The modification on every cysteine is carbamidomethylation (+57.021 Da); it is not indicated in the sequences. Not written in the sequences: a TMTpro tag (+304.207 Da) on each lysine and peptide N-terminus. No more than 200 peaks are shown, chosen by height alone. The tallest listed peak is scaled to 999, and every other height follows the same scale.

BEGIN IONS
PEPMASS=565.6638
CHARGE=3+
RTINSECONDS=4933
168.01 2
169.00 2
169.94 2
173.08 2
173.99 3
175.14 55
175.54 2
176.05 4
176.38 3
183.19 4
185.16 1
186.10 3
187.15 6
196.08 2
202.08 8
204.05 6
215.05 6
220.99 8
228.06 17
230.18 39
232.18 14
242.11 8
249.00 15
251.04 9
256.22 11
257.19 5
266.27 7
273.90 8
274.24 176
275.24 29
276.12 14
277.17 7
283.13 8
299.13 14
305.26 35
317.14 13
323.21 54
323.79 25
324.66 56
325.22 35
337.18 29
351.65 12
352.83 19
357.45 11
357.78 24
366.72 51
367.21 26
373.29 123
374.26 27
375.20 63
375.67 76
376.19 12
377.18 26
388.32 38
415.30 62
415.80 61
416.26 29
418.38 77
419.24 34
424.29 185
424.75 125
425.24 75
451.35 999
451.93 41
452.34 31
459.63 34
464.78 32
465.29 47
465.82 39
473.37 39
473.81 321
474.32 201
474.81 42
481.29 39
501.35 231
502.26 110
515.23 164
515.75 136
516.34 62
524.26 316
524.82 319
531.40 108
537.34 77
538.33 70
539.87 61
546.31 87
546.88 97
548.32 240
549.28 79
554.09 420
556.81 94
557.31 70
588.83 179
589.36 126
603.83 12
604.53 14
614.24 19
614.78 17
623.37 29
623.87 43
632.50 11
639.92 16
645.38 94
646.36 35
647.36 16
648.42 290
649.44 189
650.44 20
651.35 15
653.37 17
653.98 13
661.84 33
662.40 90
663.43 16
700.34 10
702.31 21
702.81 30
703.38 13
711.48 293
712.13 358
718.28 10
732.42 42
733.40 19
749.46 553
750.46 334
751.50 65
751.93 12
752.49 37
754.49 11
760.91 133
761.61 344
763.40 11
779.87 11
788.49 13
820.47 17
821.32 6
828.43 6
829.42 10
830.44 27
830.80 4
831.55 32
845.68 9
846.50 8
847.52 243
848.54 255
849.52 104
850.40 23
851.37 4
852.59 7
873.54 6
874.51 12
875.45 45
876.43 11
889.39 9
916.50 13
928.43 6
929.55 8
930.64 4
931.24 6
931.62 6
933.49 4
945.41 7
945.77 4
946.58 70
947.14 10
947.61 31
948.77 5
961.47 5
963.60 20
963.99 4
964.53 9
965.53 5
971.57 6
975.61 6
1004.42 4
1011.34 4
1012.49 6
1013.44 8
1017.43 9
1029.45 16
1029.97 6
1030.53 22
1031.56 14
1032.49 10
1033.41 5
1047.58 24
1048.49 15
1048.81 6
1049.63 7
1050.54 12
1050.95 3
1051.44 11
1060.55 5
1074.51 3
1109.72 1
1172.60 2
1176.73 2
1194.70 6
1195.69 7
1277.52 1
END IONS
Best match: LINSDVTFQVVR - almost certain
Mods: only the fixed ones; Theoretical neutral mass: 1693.9688 Da; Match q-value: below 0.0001; Neutral mass: 1693.970 Da; Residues whose order the peaks leave open: none
Fragment matches: 175.14: y1, 274.24: y2, 373.29: y3, 501.35: y4, 648.42: y5, 749.46: y6, 375.20: y6^2, 848.54: y7, 424.75: y7^2, 963.60: y8, 418.38: b1, 531.40: b2, 645.38: b3, 847.52: b5, 946.58: b6, 473.81: b6^2, 1047.58: b7, 524.26: b7^2, 711.48: b10^2, 760.91: b11^2, 831.55: y7-NH3, 515.23: b7-H2O^2, 588.83: b8-H2O^2, 374.26: y3 isotope, 646.36: b3 isotope, 750.46: y6 isotope, 849.52: y7 isotope, 1048.49: b7 isotope

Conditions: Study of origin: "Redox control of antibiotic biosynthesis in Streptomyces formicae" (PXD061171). The specimen is from Streptomyces formicae. Recorded for this sample: material: whole-cell biomass; medium: SFM agar; time: 5 days growth. The enzyme used for digestion was trypsin. The instrument in this experiment was Orbitrap Eclipse; ions were fragmented by CID. MS2 resolution: low (0.5 m/z tolerance).